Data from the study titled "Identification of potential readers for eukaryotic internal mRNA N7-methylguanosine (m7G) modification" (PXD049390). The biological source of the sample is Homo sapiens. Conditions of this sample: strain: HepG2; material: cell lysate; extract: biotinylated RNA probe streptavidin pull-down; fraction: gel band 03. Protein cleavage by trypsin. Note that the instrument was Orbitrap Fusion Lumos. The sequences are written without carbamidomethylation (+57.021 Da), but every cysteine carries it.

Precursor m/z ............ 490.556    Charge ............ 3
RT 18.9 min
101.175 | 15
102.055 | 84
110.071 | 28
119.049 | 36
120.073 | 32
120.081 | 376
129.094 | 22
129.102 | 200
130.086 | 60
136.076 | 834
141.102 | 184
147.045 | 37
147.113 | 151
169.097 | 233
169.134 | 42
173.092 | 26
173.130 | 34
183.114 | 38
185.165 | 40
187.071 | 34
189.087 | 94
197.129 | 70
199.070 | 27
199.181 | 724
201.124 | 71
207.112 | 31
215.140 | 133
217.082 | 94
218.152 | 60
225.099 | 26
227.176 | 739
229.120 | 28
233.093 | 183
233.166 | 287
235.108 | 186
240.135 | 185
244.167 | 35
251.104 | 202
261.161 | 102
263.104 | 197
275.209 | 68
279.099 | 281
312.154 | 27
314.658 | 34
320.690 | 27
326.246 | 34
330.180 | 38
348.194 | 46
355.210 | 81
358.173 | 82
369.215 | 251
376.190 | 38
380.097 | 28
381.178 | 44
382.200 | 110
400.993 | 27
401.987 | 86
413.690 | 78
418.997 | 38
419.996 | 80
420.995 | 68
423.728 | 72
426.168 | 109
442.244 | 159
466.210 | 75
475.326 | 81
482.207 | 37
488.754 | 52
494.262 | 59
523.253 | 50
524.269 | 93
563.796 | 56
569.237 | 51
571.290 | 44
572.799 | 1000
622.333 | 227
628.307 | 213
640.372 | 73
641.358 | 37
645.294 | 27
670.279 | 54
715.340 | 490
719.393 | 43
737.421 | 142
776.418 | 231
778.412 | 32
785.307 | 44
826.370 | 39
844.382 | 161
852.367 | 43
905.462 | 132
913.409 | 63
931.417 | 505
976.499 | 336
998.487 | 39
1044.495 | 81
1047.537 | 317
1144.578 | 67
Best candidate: YDFLSESGESHAK
How sure: confident, 99%
Chemical formula: C64H92N16O24
Bond coverage: 11 of 12
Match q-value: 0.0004
Source protein: Double-stranded RNA-specific editase 1 (ADARB1, P78563)
Residues: 249-261
Organism: Homo sapiens
Identified fragments: [(102.06, "immonium E"), (110.07, "immonium H"), (120.08, "immonium F"), (129.10, "y1-18"), (130.09, "y1-17"), (136.08, "immonium Y"), (147.11, "y1"), (201.12, "y2-17"), (218.15, "y2"), (251.10, "a2"), (279.10, "b2"), (314.66, "y6(2+)"), (330.18, "internal FLS-18"), (348.19, "internal FLS"), (355.21, "y3"), (358.17, "y7(2+)"), (376.19, "internal DFL"), (413.69, "y8-18(2+)"), (426.17, "b3"), (442.24, "y4"), (466.21, "y9(2+)"), (571.29, "y5"), (628.31, "y6"), (645.29, "y12-17(2+)"), (715.34, "y7"), (826.37, "y8-18"), (844.38, "y8"), (913.41, "y9-18"), (931.42, "y9"), (1044.50, "y10")]